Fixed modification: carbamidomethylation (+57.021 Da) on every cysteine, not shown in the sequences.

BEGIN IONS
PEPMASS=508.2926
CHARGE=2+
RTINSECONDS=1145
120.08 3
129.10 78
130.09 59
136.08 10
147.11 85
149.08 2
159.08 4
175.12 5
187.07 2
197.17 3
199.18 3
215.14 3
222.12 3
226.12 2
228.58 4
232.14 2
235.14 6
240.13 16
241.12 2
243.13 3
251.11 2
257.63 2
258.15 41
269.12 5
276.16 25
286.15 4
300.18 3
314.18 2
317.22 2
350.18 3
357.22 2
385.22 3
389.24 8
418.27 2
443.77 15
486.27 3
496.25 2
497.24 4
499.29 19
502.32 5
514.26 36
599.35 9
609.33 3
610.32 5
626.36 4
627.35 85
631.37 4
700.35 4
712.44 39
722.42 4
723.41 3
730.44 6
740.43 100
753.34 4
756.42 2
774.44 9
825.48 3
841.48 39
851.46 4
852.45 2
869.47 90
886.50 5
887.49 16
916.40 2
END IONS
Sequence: ERVELLEK
ID confidence: 0.99
Modifications: none; Explained intensity: 87%; Cleavages seen: 7 of 7; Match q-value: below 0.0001; Measured neutral mass: 1014.571 Da; Order not shown by the fragments: none
Matched peaks: 129.10 -> y1-H2O, 130.09 -> y1-NH3, 147.11 -> y1, 215.14 -> internal EL-CO, 243.13 -> internal EL, 257.63 -> b4^2, 258.15 -> y2-H2O, 269.12 -> b2-NH3, 276.16 -> y2, 286.15 -> b2, 314.18 -> b5^2, 357.22 -> a3, 385.22 -> b3, 389.24 -> y3, 443.77 -> y7^2, 486.27 -> a4, 496.25 -> b4-H2O, 497.24 -> b4-NH3, 499.29 -> prec-H2O^2, 502.32 -> y4, 514.26 -> b4, 599.35 -> a5, 609.33 -> b5-H2O, 610.32 -> b5-NH3, 627.35 -> b5, 631.37 -> y5, 712.44 -> a6, 722.42 -> b6-H2O, 723.41 -> b6-NH3, 730.44 -> y6, 740.43 -> b6, 841.48 -> a7, 851.46 -> b7-H2O, 852.45 -> b7-NH3, 869.47 -> b7

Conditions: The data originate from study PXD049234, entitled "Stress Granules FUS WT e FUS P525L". The analysed material came from Homo sapiens. The protease here was trypsin. Peptides were fragmented with HCD and the spectra were recorded on Orbitrap Exploris 480.